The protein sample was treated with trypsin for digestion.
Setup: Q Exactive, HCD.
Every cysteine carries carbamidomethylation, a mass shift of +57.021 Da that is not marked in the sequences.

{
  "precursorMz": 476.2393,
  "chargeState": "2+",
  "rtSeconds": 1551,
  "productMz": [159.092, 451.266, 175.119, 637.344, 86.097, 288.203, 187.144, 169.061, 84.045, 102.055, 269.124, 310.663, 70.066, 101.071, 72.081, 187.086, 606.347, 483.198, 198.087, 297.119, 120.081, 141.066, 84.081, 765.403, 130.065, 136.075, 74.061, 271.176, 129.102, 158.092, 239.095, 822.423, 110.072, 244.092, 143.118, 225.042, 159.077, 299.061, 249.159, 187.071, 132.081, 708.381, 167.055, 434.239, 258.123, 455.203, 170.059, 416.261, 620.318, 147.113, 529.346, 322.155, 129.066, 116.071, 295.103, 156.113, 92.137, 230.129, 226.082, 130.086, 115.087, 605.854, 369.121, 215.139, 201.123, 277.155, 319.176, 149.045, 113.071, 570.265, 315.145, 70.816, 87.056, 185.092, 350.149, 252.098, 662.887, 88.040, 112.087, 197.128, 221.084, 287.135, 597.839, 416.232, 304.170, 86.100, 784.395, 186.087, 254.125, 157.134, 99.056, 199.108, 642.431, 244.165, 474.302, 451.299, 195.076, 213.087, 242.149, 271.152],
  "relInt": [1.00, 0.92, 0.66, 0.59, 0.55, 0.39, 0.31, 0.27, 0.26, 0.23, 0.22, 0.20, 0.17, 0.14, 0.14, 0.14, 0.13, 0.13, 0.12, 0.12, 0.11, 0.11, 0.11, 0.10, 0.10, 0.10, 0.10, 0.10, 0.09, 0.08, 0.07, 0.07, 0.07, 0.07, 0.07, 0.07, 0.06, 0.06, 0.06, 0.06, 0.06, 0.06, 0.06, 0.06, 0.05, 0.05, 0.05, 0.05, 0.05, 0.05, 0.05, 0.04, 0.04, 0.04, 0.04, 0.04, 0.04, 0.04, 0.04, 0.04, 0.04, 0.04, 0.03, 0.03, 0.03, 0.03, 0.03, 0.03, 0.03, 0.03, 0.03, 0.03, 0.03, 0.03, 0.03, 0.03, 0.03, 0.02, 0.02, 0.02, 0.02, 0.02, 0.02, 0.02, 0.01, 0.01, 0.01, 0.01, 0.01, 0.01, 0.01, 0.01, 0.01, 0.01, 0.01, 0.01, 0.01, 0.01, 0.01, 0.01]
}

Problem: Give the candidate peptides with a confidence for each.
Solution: EGGAWYLR
Estimated confidence: firm
Not ruled out: n/a

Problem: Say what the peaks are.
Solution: 159.092 imm W, 451.266 y3, 175.119 y1, 637.344 y4, 86.097 imm L/I, 288.203 y2, 169.061 b2-H2O, 84.045 imm E-H2O, 102.055 a1, 310.663 y4-NH3++, 101.071 int(GA-CO), 483.198 b5-H2O, 297.119 b4-H2O, 765.403 y6, 136.075 imm Y, 271.176 y2-NH3, 158.092 y1-NH3, 822.423 y7, 244.092 b3, 159.077 a2, 249.159 int(YL-CO), 187.071 b2, 708.381 y5, 434.239 y3-NH3, 258.123 int(AW), 620.318 y4-NH3, 322.155 int(WY-CO), 129.066 int(GA), 230.129 int(AW-CO), 226.082 b3-H2O, 277.155 int(YL), 319.176 y4++, 315.145 int(GAW), 350.149 int(WY), 112.087 imm R-NH3, 186.087 int(GGA)

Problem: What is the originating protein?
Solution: Ribosome maturation factor RimP (rimP, A0AAQ2Z7G6), residues 34 to 41; number of other genes with the same peptide: 1.

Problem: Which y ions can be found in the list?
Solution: y1, y2, y3, y4, y5, y6 and y7.

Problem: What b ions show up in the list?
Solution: b2 and b3.